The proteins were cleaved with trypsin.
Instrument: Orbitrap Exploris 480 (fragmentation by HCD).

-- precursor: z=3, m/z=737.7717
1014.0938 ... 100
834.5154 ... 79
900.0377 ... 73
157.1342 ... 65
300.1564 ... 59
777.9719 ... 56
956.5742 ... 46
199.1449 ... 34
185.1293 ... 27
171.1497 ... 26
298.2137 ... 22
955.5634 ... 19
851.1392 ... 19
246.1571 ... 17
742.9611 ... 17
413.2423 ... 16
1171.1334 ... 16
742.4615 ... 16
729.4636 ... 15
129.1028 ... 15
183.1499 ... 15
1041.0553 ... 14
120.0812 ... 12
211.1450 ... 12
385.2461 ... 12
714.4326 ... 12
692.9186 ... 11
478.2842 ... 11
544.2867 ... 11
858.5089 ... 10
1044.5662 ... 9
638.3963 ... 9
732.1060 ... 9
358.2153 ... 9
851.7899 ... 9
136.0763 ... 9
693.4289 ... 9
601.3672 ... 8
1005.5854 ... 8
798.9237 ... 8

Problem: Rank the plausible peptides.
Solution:
1. ALDLMLAVLREKEKLLEAR (prob. 99%)

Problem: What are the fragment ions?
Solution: 157.1342 is a(2), 185.1293 is b(2), 246.1571 is y(2), 300.1564 is b(3), 358.2153 is internal LML, 385.2461 is a(4), 413.2423 is b(4), 544.2867 is b(5), 601.3672 is y(5), 692.9186 is y(11)++, 729.4636 is y(6), 742.4615 is y(12)++, 742.9611 is y(12)++ M+1, 777.9719 is y(13)++, 834.5154 is y(14)++, 858.5089 is y(7), 900.0377 is y(15)++, 956.5742 is y(16)++, 1005.5854 is y(17)-NH3++, 1014.0938 is y(17)++

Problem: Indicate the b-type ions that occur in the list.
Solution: b2, b3, b4 and b5.